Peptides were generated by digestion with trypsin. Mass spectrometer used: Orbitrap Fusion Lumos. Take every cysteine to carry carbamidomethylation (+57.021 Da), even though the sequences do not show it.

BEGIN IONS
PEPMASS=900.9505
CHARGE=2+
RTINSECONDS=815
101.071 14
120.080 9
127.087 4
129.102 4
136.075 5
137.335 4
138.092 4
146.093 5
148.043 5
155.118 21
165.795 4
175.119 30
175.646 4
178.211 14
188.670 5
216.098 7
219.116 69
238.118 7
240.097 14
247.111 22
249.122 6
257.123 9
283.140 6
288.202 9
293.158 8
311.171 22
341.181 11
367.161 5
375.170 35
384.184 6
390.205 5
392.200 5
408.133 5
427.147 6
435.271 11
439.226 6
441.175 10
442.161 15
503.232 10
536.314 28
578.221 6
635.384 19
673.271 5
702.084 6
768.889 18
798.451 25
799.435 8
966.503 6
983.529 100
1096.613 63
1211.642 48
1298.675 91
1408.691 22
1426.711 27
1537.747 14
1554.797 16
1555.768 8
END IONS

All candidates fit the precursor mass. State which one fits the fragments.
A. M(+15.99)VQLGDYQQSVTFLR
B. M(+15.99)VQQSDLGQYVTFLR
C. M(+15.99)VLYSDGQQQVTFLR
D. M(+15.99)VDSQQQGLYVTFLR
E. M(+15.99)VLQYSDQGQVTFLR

M(+15.99)VQQSDLGQYVTFLR (B). Per candidate, the matched b and y ions number 9 for A, 15 for B, 7 for C, 9 for D and 7 for E.

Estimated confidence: 99%
Assigned peaks:
y1	175.119
y2	288.202
y3	435.271
y4	536.314
y5	635.384
y6	798.451
y8	983.529
y9	1096.613
y10	1211.642
y11	1298.675
y12	1426.711
y13	1554.797
b2	247.111
b3	375.170
b4	503.232
y8-NH3	966.503
y13-NH3	1537.747
y13-H2O++	768.889
b3-CH4SO	311.171
b4-CH4SO	439.226
a2	219.116
int. QS	216.098
int. TF	249.122
int. QQ	257.123
Q immonium	101.071
F immonium	120.080
Y immonium	136.075